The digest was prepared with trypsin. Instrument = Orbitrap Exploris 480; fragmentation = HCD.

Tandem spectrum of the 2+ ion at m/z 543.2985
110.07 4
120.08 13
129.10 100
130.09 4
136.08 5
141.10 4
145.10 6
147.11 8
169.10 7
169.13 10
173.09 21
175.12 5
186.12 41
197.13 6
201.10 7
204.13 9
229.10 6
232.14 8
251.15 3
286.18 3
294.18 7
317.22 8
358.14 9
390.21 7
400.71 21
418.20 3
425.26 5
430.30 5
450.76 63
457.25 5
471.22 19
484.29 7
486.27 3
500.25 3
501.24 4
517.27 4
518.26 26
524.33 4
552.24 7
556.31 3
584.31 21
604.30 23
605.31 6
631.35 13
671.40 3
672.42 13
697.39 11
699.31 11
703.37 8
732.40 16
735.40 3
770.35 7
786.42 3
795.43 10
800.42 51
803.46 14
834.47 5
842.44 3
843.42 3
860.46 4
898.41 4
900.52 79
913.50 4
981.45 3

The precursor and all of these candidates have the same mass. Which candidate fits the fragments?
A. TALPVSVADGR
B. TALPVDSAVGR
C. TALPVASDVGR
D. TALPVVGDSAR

Answer: A
Counting the matched b and y ions gives 12 for A, 10 for B, 10 for C and 9 for D.

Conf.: near certain
Labelled peaks: 145.10 = a2+, 173.09 = b2+, 175.12 = y1+, 232.14 = y2+, 286.18 = b3+, 400.71 = y8++, 418.20 = y4+, 457.25 = y9++, 500.25 = y5-NH3+, 517.27 = y5+, 604.30 = y6+, 703.37 = y7+, 800.42 = y8+, 913.50 = y9+